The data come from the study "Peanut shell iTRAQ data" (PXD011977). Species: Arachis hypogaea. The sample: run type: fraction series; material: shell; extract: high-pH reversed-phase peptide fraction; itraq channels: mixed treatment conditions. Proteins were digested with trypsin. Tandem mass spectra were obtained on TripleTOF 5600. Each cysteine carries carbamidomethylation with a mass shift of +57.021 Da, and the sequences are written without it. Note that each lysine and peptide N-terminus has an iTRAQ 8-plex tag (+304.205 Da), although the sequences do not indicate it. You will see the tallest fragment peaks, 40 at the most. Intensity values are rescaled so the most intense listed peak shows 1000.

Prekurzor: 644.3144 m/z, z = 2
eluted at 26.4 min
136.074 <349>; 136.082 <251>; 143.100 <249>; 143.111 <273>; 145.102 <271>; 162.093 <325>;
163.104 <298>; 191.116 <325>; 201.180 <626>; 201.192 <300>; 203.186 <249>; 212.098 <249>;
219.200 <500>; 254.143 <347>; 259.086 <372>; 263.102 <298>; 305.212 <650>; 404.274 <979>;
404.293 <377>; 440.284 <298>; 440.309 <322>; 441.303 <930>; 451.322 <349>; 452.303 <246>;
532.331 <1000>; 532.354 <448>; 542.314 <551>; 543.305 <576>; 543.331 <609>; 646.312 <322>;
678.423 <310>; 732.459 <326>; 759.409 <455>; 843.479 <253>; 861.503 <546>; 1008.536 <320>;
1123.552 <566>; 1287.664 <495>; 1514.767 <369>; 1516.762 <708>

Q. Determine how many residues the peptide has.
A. It contains 8 residues.

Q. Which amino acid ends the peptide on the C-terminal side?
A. F = phenylalanine.

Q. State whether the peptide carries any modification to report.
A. Modified: yes (oxidation on M6).

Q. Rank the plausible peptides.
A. VQLSEM[Oxidation]NF (99%)

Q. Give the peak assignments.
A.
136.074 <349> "n/a"; 136.082 <251> "n/a"; 143.100 <249> "n/a"; 143.111 <273> "n/a"; 145.102 <271> "n/a"; 162.093 <325> "n/a";
163.104 <298> "n/a"; 191.116 <325> "n/a"; 201.180 <626> "n/a"; 201.192 <300> "n/a"; 203.186 <249> "n/a"; 212.098 <249> "n/a";
219.200 <500> "n/a"; 254.143 <347> "n/a"; 259.086 <372> "n/a"; 263.102 <298> "y2-NH3"; 305.212 <650> "whole tag"; 404.274 <979> "n/a";
404.293 <377> "n/a"; 440.284 <298> "n/a"; 440.309 <322> "n/a"; 441.303 <930> "n/a"; 451.322 <349> "n/a"; 452.303 <246> "n/a";
532.331 <1000> "n/a"; 532.354 <448> "n/a"; 542.314 <551> "n/a"; 543.305 <576> "n/a"; 543.331 <609> "n/a"; 646.312 <322> "n/a";
678.423 <310> "n/a"; 732.459 <326> "b4"; 759.409 <455> "n/a"; 843.479 <253> "b5-H2O"; 861.503 <546> "b5"; 1008.536 <320> "b6";
1123.552 <566> "n/a"; 1287.664 <495> "p"; 1514.767 <369> "n/a"; 1516.762 <708> "n/a"

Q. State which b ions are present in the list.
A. b4, b5 and b6.